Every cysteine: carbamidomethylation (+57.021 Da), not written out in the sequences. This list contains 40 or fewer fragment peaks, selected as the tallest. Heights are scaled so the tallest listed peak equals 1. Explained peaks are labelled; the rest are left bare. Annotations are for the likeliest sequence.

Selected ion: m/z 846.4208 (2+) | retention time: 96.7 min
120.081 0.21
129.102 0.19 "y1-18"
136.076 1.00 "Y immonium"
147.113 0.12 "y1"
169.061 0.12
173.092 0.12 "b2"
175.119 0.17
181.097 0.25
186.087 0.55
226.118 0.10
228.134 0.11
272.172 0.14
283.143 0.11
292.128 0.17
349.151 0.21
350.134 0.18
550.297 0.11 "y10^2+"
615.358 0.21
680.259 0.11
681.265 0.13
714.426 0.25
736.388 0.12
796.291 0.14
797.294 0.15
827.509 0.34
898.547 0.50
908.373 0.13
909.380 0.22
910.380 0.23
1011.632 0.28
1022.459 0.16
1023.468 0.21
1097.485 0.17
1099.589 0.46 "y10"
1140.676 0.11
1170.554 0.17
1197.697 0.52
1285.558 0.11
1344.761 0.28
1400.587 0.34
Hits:
#1 TAYDAAPQGVNSWLAK | 60%

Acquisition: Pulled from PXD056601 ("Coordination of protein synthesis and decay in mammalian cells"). Organism of origin: Mus musculus. Digestion of the proteins employed trypsin. Precursors were fragmented using HCD; instrument: Orbitrap Exploris 480.